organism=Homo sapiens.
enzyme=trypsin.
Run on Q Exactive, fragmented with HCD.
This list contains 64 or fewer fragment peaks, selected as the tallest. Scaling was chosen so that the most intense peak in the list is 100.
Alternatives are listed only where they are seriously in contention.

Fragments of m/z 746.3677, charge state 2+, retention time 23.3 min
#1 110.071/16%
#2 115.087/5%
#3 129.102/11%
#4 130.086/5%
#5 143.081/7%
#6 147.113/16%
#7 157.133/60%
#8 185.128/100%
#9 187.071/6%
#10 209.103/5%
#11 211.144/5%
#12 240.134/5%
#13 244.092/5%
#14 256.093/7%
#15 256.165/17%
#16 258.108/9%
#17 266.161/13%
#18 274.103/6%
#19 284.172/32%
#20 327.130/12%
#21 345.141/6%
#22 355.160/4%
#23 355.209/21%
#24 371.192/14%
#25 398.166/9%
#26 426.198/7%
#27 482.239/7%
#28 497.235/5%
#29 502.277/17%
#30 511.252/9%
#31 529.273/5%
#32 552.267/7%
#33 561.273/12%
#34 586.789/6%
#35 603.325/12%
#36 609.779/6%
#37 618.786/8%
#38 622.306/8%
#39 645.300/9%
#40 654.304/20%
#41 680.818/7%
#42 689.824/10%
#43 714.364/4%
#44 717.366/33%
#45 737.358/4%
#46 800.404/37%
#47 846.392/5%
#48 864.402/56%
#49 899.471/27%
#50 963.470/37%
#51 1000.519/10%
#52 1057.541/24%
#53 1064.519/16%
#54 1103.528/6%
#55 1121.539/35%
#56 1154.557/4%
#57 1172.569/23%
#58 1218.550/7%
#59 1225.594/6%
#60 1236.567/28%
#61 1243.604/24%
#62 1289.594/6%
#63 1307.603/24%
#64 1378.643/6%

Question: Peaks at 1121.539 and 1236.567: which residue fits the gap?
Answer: The gap is 115.028, which matches aspartate (D), residue mass 115.027.

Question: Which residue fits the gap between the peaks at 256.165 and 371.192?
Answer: Spacing 115.027 -> aspartate (D), residue mass 115.027.

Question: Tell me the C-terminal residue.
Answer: K, that is, lysine.

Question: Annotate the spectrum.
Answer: 147.113 (y1 +K) | 284.172 (y2 +H) | 355.209 (y3 +A) | 502.277 (y4 +F) | 603.325 (y5 +T) | 717.366 (y6 +N) | 864.402 (y7 +M(ox)) | 963.470 (y8 +V) | 482.239 (y8^2) | 1064.519 (y9 +T) | 1121.539 (y10 +G) | 561.273 (y10^2) | 1236.567 (y11 +D) | 618.786 (y11^2) | 1307.603 (y12 +A) | 654.304 (y12^2) | 1378.643 (y13 +A) | 689.824 (y13^2) | 185.128 (b2 +LA) | 256.165 (b3 +A) | 371.192 (b4 +D) | 129.102 (y1-H2O) | 130.086 (y1-NH3) | 266.161 (y2-H2O) | 800.404 (y7-CH4SO) | 846.392 (y7-H2O) | 899.471 (y8-CH4SO) | 1000.519 (y9-CH4SO) | 1057.541 (y10-CH4SO) | 1103.528 (y10-H2O) | 529.273 (y10-CH4SO^2) | 552.267 (y10-H2O^2) | 1172.569 (y11-CH4SO) | 1218.550 (y11-H2O) | 586.789 (y11-CH4SO^2) | 609.779 (y11-H2O^2) | 1243.604 (y12-CH4SO) | 1289.594 (y12-H2O) | 622.306 (y12-CH4SO^2) | 645.300 (y12-H2O^2) | 680.818 (y13-H2O^2) | 511.252 (b6-H2O) | 157.133 (a2) | 714.364 (prec-CH4SO^2) | 737.358 (prec-H2O^2) | 115.087 (internal AA-CO) | 143.081 (internal AA) | 187.071 (internal AD) | 209.103 (internal AH) | 244.092 (internal ADG) | 256.093 (internal DGT-H2O) | 258.108 (internal AAD) | 274.103 (internal DGT) | 345.141 (internal ADGT) | 110.071 (Imm-H)

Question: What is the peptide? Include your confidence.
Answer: {"LAADGTVM(ox)NTFAHK": "confident"}

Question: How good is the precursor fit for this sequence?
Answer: m/z calculated: 746.3667. Resulting error: +1.4 ppm.